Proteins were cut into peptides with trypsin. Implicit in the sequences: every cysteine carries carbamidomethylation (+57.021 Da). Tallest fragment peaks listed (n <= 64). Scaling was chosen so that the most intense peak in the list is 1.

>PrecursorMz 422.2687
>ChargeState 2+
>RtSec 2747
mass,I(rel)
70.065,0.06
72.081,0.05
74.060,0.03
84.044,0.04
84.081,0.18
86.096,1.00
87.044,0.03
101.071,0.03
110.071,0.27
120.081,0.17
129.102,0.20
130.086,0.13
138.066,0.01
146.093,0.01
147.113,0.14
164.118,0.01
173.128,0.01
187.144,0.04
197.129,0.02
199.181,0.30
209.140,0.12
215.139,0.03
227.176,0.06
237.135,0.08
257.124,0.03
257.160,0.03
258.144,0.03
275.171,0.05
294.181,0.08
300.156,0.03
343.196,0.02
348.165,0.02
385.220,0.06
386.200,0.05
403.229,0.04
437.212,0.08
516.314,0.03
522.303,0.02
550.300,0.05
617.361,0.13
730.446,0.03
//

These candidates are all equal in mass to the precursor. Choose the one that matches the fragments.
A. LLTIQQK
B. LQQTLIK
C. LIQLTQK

The answer is A. Tally of matched b and y ions: 7 for A, 2 for B and 5 for C.

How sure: almost certain
Ion assignments: imm(T) at 74.060, imm(Q-NH3) at 84.044, imm(K-NH3) at 84.081, imm(L/I) at 86.096, imm(Q) at 101.071, y1-H2O at 129.102, y1-NH3 at 130.086, y1 at 147.113, int(LT-CO) at 187.144, int(LT-H2O) at 197.129, a2 at 199.181, int(LT) at 215.139, b2 at 227.176, int(QQ) at 257.124, y2-H2O at 257.160, y2-NH3 at 258.144, y2 at 275.171, int(TIQ) at 343.196, y3-H2O at 385.220, y3-NH3 at 386.200, y3 at 403.229, y4 at 516.314, y5 at 617.361, y6 at 730.446